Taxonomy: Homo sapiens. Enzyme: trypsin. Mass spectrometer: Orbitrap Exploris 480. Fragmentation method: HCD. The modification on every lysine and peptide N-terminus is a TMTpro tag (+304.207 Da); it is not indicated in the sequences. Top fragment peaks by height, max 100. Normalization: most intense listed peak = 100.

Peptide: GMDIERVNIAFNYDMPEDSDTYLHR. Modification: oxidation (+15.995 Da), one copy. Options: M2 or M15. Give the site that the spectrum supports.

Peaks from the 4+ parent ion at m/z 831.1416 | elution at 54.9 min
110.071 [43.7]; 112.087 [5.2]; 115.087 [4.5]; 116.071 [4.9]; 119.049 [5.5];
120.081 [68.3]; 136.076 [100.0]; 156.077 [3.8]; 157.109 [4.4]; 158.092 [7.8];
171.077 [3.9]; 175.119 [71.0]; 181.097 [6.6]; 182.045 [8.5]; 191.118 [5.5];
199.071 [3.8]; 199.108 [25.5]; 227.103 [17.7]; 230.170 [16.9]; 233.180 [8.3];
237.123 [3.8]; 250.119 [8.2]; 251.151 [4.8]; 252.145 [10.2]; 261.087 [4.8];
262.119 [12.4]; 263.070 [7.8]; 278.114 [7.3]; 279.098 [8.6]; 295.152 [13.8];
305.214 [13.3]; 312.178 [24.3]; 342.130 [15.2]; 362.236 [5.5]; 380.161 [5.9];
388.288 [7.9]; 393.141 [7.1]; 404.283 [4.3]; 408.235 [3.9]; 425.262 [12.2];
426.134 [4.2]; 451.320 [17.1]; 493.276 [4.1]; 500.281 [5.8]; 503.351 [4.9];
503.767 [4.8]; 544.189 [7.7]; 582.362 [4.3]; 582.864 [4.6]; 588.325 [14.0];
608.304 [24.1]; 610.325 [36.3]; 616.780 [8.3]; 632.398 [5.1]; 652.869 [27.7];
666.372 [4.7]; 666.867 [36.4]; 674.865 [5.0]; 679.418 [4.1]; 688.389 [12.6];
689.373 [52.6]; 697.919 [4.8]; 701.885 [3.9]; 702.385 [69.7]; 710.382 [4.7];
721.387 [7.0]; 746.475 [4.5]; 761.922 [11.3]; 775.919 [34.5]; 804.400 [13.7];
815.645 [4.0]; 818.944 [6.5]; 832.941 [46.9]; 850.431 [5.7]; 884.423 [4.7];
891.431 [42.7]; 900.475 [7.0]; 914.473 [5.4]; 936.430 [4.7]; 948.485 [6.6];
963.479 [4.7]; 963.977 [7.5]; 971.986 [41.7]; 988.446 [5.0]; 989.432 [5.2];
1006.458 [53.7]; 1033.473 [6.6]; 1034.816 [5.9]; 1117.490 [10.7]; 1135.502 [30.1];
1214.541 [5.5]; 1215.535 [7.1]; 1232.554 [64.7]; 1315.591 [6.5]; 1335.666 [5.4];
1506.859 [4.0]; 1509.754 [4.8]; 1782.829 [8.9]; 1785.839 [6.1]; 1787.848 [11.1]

The site turns out to be M15: GMDIERVNIAFNYDM(+15.99)PEDSDTYLHR. b10^2 at 702.385, b12^2 at 832.941 and b14^2 at 971.986 can be matched with the modification on M15, but not with it on M2.

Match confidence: 99%
Peaks accounted for: 175.12 y1 | 312.18 y2 | 425.26 y3 | 588.33 y4 | 689.37 y5 | 804.40 y6 | 891.43 y7 | 1006.46 y8 | 1135.50 y9 | 1232.55 y10 | 616.78 y10^2 | 362.24 b1 | 493.28 b2 | 608.30 b3 | 721.39 b4 | 850.43 b5 | 503.77 b6^2 | 610.33 b8^2 | 666.87 b9^2 | 702.39 b10^2 | 775.92 b11^2 | 832.94 b12^2 | 914.47 b13^2 | 971.99 b14^2 | 157.11 y1-H2O | 158.09 y1-NH3 | 295.15 y2-NH3 | 408.24 y3-NH3 | 988.45 y8-H2O | 989.43 y8-NH3 | 1117.49 y9-H2O | 1214.54 y10-H2O | 1215.54 y10-NH3 | 1315.59 y11-CH4SO | 963.48 b14-NH3^2 | 199.11 PE-CO internal | 227.10 PE internal | 250.12 NY-CO internal | 251.15 LH internal | 262.12 FN internal | 263.07 DM(+15.99) internal | 278.11 NY internal | 279.10 YD internal | 342.13 PED internal | 393.14 NYD internal | 426.13 YDM(+15.99) internal | 544.19 PEDSD internal | 110.07 imm. H | 112.09 imm. R-NH3 | 120.08 imm. F | 136.08 imm. Y | 305.21 cleaved tag | 963.98 b14-NH3^2+i